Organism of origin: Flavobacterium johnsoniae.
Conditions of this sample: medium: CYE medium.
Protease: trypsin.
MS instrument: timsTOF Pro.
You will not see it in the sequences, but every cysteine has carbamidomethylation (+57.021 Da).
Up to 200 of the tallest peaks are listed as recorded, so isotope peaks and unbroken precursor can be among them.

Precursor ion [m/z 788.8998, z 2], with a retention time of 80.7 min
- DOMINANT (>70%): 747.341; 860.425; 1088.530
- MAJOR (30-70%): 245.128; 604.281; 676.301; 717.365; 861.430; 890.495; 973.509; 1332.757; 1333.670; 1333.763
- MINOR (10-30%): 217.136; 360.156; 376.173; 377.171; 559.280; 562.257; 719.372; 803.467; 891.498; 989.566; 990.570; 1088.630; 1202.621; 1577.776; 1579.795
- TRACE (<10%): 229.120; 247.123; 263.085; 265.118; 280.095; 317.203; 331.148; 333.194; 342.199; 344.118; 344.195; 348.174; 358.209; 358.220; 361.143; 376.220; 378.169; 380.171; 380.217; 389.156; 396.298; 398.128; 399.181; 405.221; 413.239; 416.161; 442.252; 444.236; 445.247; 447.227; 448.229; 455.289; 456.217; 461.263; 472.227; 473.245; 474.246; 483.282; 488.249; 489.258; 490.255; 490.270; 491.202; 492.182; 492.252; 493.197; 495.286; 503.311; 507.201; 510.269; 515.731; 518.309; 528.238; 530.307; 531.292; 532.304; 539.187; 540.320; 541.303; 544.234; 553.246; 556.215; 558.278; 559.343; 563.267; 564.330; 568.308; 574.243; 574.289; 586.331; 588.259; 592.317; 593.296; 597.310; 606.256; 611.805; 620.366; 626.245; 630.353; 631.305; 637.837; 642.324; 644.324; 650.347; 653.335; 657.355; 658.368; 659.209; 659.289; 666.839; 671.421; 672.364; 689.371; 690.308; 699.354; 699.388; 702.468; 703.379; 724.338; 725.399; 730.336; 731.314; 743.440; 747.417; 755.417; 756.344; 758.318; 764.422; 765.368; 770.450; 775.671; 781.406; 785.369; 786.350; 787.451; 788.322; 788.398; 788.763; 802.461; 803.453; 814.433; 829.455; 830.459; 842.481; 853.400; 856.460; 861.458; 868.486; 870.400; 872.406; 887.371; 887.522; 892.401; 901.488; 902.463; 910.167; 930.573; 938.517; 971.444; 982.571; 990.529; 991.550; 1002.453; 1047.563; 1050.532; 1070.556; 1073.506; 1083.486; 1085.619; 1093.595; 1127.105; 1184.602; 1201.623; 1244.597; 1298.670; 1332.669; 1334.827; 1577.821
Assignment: LMMLDILANNDWK
Estimated probability: 99%
Runners-up: none
PTMs: none
Molecular formula: C70H113N17O20S2
Error: +3.9 ppm
Bonds covered: 9 of 12
Protein: DUF2723 domain-containing protein (SAMN05444388_101302, A0A1M6RAS5)
Organism: Flavobacterium johnsoniae
Precursor neutral mass: 1575.785 Da
Residues the ladder does not order: L1-M2, N10-D11, W12-K13
Peak labels: 217.136 -> a2; 229.120 -> int. LD; 245.128 -> b2; 333.194 -> y2; 342.199 -> int. LDI; 344.118 -> int. NND; 348.174 -> a3; 360.156 -> int. MLD; 376.173 -> b3; 413.239 -> int. DILA; 455.289 -> int. LDIL; 461.263 -> a4; 473.245 -> int. MLDI; 474.246 -> int. MLDI isotope; 489.258 -> b4; 491.202 -> int. MMLD; 562.257 -> y4; 592.317 -> y10-H2O++; 604.281 -> b5; 659.289 -> y5-NH3; 666.839 -> y11++; 676.301 -> y5; 689.371 -> a6; 699.354 -> b6-H2O; 717.365 -> b6; 747.341 -> y6; 860.425 -> y7; 861.430 -> y7 isotope; 901.488 -> b8; 973.509 -> y8; 1088.530 -> y9; 1184.602 -> y10-NH3; 1201.623 -> y10; 1244.597 -> b11; 1332.669 -> y11
Likely interfering peptide: EIPFVVSPFVAEIK (2+, m/z 787.94): 559.343 -> y5; 803.467 -> y7; 890.495 -> y8; 989.566 -> y9; 1088.630 -> y10; 1332.757 -> y12